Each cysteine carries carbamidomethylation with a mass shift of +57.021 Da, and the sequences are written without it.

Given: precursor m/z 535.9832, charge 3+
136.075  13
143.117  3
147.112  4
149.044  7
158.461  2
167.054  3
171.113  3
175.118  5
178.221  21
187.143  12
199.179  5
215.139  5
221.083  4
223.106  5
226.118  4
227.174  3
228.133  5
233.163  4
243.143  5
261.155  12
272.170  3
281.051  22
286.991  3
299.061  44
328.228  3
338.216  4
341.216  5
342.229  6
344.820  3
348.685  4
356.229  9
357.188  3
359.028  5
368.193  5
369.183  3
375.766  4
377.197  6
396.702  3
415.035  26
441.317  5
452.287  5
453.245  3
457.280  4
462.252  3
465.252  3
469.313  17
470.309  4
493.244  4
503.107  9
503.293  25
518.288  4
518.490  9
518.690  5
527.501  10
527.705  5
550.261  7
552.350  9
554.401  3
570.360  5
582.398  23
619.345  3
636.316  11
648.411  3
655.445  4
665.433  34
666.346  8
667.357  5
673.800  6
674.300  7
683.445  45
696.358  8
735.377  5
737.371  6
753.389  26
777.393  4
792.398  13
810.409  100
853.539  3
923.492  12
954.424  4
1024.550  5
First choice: KNILLTIGSYK[GG]NK
Match probability: 70%
Not ruled out: KNILLTIGSYKNK[GG], probability 30%
From protein: Multifunctional protein CAD (CAD, P27708)
Location: 1313-1325
Organism: Homo sapiens
Neutral mass: 1604.928 Da
Annotation (best match): 136.075: immonium Y | 143.117: IG-CO internal | 147.112: y1 | 171.113: IG internal | 187.143: LT-CO internal | 199.179: IL-CO internal | 215.139: LT internal | 226.118: b2-NH3 | 227.174: IL internal | 228.133: NI internal | 243.143: b2 | 261.155: y2 | 328.228: a3 | 338.216: b3-H2O | 341.216: NIL internal | 342.229: b6^2 | 356.229: b3 | 357.188: K[GG]N internal | 368.193: y5-H2O^2 | 377.197: y5^2 | 396.702: y6-H2O^2 | 441.317: a4 | 452.287: b4-NH3 | 453.245: y7-H2O^2 | 462.252: y7^2 | 469.313: b4 | 493.244: SYK[GG] internal | 503.293: y3 | 550.261: GSYK[GG] internal | 554.401: a5 | 582.398: b5 | 655.445: a6 | 665.433: b6-H2O | 666.346: y4 | 683.445: b6 | 735.377: y5-H2O | 753.389: y5 | 792.398: y6-H2O | 810.409: y6 | 853.539: b8 | 923.492: y7 | 1024.550: y8

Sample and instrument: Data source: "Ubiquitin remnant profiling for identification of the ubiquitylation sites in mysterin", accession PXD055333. This one is from Homo sapiens. The proteins were cleaved with trypsin. For these measurements the instrument was Orbitrap Fusion Lumos and fragmentation was done by HCD.